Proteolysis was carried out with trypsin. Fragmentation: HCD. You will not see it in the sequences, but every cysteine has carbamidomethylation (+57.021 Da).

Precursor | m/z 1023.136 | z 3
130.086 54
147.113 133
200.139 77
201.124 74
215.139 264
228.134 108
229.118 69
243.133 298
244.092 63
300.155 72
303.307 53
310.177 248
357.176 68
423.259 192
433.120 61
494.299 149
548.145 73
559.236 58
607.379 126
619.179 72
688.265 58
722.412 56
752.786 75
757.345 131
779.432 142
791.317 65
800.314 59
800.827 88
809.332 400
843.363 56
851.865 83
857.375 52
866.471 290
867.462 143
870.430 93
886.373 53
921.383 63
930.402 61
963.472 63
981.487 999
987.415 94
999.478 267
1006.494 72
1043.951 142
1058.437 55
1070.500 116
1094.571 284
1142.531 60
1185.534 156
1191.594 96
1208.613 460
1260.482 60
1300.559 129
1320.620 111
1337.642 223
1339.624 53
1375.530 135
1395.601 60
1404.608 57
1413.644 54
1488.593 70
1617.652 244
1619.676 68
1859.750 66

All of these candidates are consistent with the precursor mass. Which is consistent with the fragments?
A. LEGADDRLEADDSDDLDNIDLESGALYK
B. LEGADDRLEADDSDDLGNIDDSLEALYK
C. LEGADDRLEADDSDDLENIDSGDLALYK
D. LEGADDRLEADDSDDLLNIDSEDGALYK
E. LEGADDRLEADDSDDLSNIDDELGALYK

C - LEGADDRLEADDSDDLENIDSGDLALYK.

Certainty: 0.99
Fragment matches:
147.113  y1+
310.177  y2+
423.259  y3+
494.299  y4+
607.379  y5+
722.412  y6+
779.432  y7+
866.471  y8+
981.487  y9+
1094.571  y10+
1208.613  y11+
1337.642  y12+
243.133  b2+
300.155  b3+
757.345  b7+
870.430  b8+
999.478  b9+
1070.500  b10+
1185.534  b11+
1300.559  b12+
1617.652  b15+
809.332  b15++
1859.750  b17+
930.402  b17++
987.415  b18++
1043.951  b19++
130.086  y1-NH3+
963.472  y9-H2O+
1191.594  y11-NH3+
1320.620  y12-NH3+
1404.608  y26-NH3++
800.314  b15-H2O++
800.827  b15-NH3++
921.383  b17-H2O++
215.139  a2+
200.139  int. NI-CO
201.124  int. DL-CO
228.134  int. NI
229.118  int. DL
244.092  int. EN
357.176  int. LEN
433.120  int. DDSD